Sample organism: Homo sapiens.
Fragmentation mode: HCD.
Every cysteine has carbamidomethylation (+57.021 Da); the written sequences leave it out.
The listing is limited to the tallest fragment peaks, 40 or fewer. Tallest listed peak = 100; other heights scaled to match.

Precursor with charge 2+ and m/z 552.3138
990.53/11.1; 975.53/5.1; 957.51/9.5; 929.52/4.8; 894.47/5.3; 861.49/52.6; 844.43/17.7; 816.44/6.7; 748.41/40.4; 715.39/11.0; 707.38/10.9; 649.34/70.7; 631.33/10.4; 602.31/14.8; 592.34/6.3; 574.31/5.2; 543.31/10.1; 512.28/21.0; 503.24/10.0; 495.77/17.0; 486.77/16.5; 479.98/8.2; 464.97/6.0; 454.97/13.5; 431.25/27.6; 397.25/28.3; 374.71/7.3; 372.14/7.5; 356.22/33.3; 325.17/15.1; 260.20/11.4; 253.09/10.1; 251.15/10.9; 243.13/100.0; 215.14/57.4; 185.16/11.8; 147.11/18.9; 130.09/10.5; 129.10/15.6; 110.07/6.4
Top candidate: LELVHDHLK - 0.99
PTMs: none | Elemental formula: C50H82N14O14 | Theoretical neutral mass: 1102.6135 Da | Precursor mass error: -0.4 ppm | Intensity explained: 88% | Backbone bonds with an ion: 8 of 8 | Source protein: Signal transducer and activator of transcription 2 (STAT2, P52630) | Protein positions: 561-569
Fragment ions: y1 = 147.11, y2 = 260.20, y3 = 397.25, y4 = 512.28, y5 = 649.34, y5 2+ = 325.17, y6 = 748.41, y6 2+ = 374.71, y7 = 861.49, y7 2+ = 431.25, y8 = 990.53, y8 2+ = 495.77, b2 = 243.13, b3 = 356.22, b5 = 592.34, b6 = 707.38, b7 = 844.43, b8 = 957.51, y1-H2O = 129.10, y1-NH3 = 130.09, y5-H2O = 631.33, y8-H2O 2+ = 486.77, a2 = 215.14, a7 = 816.44, a8 = 929.52, p-H2O 2+ = 543.31, int(HL) = 251.15, int(HD) = 253.09, int(HDHL) = 503.24, immonium H = 110.07